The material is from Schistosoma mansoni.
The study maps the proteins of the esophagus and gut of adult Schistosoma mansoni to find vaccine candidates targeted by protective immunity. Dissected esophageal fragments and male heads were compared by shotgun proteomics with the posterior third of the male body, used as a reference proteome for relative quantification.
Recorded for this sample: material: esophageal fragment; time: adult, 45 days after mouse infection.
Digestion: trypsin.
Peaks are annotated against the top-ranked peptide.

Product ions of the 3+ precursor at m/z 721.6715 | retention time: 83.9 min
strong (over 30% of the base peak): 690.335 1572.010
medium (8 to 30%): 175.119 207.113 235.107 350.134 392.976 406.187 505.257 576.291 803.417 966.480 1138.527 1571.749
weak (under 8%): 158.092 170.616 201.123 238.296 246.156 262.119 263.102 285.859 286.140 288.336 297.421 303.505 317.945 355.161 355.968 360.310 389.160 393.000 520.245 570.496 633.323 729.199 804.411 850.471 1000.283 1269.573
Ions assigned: y1 at 175.119 | y2 at 246.156 | y3 at 406.187 | y4 at 505.257 | y5 at 576.291 | y6 at 690.335 | y7 at 803.417 | y8 at 966.480 | y10 at 1138.527 | y11 at 1269.573 | b2 at 235.107 | b3 at 350.134 | b5 at 520.245 | b6 at 633.323 | y1-NH3 at 158.092 | y3-NH3 at 389.160 | a2 at 207.113 | internal FN at 262.119 | internal FD at 263.102 | internal DLG at 286.140
Likeliest peptide: SFDLGIFNMGDYINAVC(cam)AR
Confidence in the match: 99%
Mods: carbamidomethylation on C17
Chemical formula: C95H143N25O29S2
Theoretical neutral mass: 2161.9925 Da
Error: +0.1 ppm
Explained intensity: 67%
Bond coverage: 14 of 18
Organism: Schistosoma mansoni